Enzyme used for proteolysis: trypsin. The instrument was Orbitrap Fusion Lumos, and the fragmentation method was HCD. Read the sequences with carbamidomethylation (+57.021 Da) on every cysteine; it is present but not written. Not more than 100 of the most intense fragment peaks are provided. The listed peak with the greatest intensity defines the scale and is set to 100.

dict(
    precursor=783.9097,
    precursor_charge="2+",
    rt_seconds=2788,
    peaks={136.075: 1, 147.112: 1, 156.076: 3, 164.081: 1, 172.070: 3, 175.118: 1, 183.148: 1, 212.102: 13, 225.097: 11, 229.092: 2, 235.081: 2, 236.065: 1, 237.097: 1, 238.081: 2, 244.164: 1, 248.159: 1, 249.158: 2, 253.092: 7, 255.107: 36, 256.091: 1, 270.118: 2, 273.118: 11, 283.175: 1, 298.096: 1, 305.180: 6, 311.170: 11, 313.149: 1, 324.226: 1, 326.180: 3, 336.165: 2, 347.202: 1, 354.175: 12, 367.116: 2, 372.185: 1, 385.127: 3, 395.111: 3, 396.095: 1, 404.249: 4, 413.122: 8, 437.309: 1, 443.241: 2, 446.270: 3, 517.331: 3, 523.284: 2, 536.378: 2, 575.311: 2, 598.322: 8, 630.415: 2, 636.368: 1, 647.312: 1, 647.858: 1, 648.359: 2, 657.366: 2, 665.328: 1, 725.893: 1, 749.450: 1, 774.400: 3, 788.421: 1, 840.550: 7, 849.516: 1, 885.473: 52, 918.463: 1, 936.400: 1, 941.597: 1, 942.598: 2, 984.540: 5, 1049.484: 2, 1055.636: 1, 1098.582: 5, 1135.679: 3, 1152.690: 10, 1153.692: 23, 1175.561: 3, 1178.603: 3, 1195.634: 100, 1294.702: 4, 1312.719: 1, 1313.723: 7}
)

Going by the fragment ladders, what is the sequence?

Converting the precursor at m/z 783.9097 (2+) to neutral mass gives 1565.805 Da.

y ions read from the C-terminal end; the starting point is water plus a proton (19.018):
y1 175.118: +156.100 = R
y3 347.202: +172.084 = a mass that would fit A + T
y4 446.270: +99.068 = V
y5 575.311: +129.041 = E
y7 788.421: +213.110 = a mass that would fit G + R, or N + V
y8 885.473: +97.052 = P
y9 984.540: +99.067 = V
y10 1098.582: +114.042 = N
y11 1195.634: +97.052 = P
y12 1294.702: +99.068 = V
Remainder from the last y ion to MH+: 272.11 = a gap (residues unknown)

The b ladder begins at 1.007 (a proton) and is read from the N-terminus:
b2 172.070: +171.063 = a mass that would fit G + N
b3 273.118: +101.048 = T
b4 372.185: +99.067 = V

From these steps alone: [171.063 Da]TVPNVP[213.110 Da]EV[172.084 Da]R.

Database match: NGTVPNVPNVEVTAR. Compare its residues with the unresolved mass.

Gap 171.063 -> NG (171.064)
Gap 213.110 -> NV (213.111)
Gap 172.084 -> TA (172.085)
Peptide mass: 1565.816 Da (calculated).

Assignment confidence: 99%
Peak identities:
172.07,b2
175.12,y1
212.10,int. PN
255.11,b3-H2O
256.09,b3-NH3
273.12,b3
311.17,int. VPN
347.20,y3
354.18,b4-H2O
372.19,b4
443.24,y8++
446.27,y4
575.31,y5
598.32,y11++
647.86,y12++
665.33,b7-NH3
788.42,y7
885.47,y8
984.54,y9
1098.58,y10
1178.60,y11-NH3
1195.63,y11
1294.70,y12